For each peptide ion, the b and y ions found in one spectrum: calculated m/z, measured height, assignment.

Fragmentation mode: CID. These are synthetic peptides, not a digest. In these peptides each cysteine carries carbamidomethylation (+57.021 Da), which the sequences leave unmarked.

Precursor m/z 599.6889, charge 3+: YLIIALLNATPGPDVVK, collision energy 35
246.181 2 y2
277.155 14 b2
345.250 7 y3
356.205 35 y7(2+)
390.239 8 b3
406.729 5 y8(2+)
442.248 4 y9(2+)
499.269 6 y10(2+)
503.323 15 b4
555.811 16 y11(2+)
557.329 6 y5
574.360 13 b5
612.353 2 y12(2+)
614.351 5 y6
647.872 4 y13(2+)
687.444 28 b6
704.414 10 y14(2+)
711.404 100 y7
760.956 17 y15(2+)
800.528 11 b7
812.451 11 y8
817.498 3 y16(2+)
883.488 3 y9
914.571 5 b8
985.608 10 b9
997.531 2 y10
1086.656 9 b10

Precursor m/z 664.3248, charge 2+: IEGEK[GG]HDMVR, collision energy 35
243.134 4 b2
274.187 2 y2
300.155 3 b3
405.228 17 y3
429.198 4 b4
450.229 17 y6(2+)
514.751 4 y7(2+)
520.255 17 y4
543.261 100 y8(2+)
577.269 5 b9(2+)
607.783 27 y9(2+)
657.314 24 y5
808.395 9 b6
899.452 13 y6
923.422 11 b7
1028.494 1 y7
1054.462 4 b8
1085.516 13 y8
1153.531 6 b9

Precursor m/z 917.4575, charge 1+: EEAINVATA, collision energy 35
330.130 4 b3
443.214 3 b4
475.251 15 y5
557.257 12 b5
588.335 4 y6
656.325 91 b6
659.372 7 y7
727.362 100 b7
828.410 93 b8

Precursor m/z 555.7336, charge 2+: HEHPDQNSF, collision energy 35
166.086 2 y1
253.118 4 y2
267.109 6 b2
367.161 2 y3
372.657 8 b6(2+)
404.168 14 b3
429.678 34 b7(2+)
473.194 100 b8(2+)
495.220 5 y4
501.220 2 b4
610.247 2 y5
616.247 16 b5
707.299 38 y6
744.306 12 b6
844.358 2 y7
858.349 10 b7
945.381 3 b8
973.401 3 y8

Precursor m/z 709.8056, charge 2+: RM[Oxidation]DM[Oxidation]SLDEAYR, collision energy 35
419.171 33 b3
538.262 100 y4
881.349 50 b7
1000.440 50 y8

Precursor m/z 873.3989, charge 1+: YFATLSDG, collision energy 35
278.098 4 y3
311.139 5 b2
382.176 7 b3
391.182 3 y4
483.224 17 b4
492.230 24 y5
563.267 18 y6
596.308 65 b5
683.340 19 b6
710.336 2 y7
798.367 100 b7

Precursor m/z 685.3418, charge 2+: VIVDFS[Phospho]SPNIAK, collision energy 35
213.160 8 b2
218.150 6 y2
312.228 4 b3
315.184 1 y6(2+)
331.234 3 y3
398.684 1 y7(2+)
427.255 6 b4
445.277 3 y4
472.218 6 y8(2+)
529.731 3 y9(2+)
542.330 12 y5
574.324 10 b5
579.266 42 y10(2+)
629.362 21 y6
635.808 100 y11(2+)
796.360 14 y7
828.354 3 b7
925.407 3 b8
943.428 9 y8
1039.450 2 b9
1058.455 21 y9
1152.534 9 b10
1157.524 29 y10
1223.571 3 b11

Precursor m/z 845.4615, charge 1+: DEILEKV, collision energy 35
245.077 14 b2
246.181 7 y2
358.161 76 b3
375.224 23 y3
471.245 40 b4
488.308 27 y4
600.288 65 b5
601.392 39 y5
728.383 100 b6
730.435 42 y6

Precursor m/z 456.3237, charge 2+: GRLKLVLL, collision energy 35
214.130 6 b2
245.186 26 y2
284.700 5 b5(2+)
327.214 8 b3
334.234 14 b6(2+)
390.776 100 b7(2+)
427.813 8 y7(2+)
568.393 29 b5
667.461 57 b6
698.517 3 y6
780.545 8 b7